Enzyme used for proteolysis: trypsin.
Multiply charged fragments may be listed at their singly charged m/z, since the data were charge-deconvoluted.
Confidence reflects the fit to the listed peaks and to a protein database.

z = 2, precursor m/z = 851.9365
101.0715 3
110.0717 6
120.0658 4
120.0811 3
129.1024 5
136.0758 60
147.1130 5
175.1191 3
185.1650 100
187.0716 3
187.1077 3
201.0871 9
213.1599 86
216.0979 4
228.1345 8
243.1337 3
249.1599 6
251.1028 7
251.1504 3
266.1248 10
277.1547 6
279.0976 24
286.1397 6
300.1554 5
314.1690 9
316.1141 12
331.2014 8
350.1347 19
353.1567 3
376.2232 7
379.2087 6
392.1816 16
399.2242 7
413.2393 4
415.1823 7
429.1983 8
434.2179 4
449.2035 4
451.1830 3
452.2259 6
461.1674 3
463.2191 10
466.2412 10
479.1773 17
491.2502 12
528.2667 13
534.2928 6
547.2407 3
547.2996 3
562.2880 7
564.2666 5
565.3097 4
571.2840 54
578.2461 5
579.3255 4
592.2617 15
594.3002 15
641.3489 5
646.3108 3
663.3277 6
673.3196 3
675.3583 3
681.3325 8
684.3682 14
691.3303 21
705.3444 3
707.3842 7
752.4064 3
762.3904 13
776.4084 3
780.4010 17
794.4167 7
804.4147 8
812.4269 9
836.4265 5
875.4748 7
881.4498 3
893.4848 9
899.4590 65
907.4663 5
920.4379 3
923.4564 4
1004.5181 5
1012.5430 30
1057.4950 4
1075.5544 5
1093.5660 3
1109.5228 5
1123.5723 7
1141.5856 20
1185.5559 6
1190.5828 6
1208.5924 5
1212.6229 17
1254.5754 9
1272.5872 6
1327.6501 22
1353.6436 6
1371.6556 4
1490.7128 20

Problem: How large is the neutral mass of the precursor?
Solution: 1701.858 Da, calculated as (m/z − 1.00728) × 2.

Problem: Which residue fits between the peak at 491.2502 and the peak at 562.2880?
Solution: Taking the difference yields 71.0378, in agreement with alanine (A), residue mass 71.0371.

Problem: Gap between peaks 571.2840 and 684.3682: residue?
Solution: The spacing comes out at 113.0842. That corresponds to leucine or isoleucine (L/I), residue mass 113.0841.

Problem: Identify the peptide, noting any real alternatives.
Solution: VLYDAEISQIHQSVT (99%)

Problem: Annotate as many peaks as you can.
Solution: 101.0715 immonium Q, 110.0717 immonium H, 120.0658 y1, 136.0758 immonium Y, 185.1650 a2, 187.0716 int DA, 187.1077 int SV, 201.0871 int AE, 213.1599 b2, 216.0979 int SQ, 243.1337 int EI, 249.1599 int LY-CO, 251.1028 int YD-CO, 251.1504 int IH, 266.1248 int HQ, 277.1547 int LY, 279.0976 int YD, 314.1690 int AEI, 316.1141 int DAE, 350.1347 int YDA, 353.1567 int HQS, 376.2232 b3, 379.2087 int QIH, 392.1816 int LYD, 429.1983 int DAEI, 452.2259 int HQSV, 463.2191 int LYDA, 466.2412 int SQIH, 479.1773 int YDAE, 491.2502 b4, 534.2928 a5, 562.2880 b5, 571.2840 y5, 673.3196 b6-H2O, 684.3682 y6, 691.3303 b6, 794.4167 y7-H2O, 804.4147 b7, 812.4269 y7, 881.4498 y8-H2O, 899.4590 y8, 1012.5430 y9, 1123.5723 y10-H2O, 1141.5856 y10, 1212.6229 y11, 1327.6501 y12, 1490.7128 y13

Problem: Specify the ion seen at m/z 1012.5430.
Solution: You are looking at y9 at m/z 1012.5430, which corresponds to the last 9 residues (ISQIHQSVT), charge 1+.

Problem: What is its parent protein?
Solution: Keratin, type II cytoskeletal 2 epidermal (KRT2, P35908, Homo sapiens), residues 315 to 329.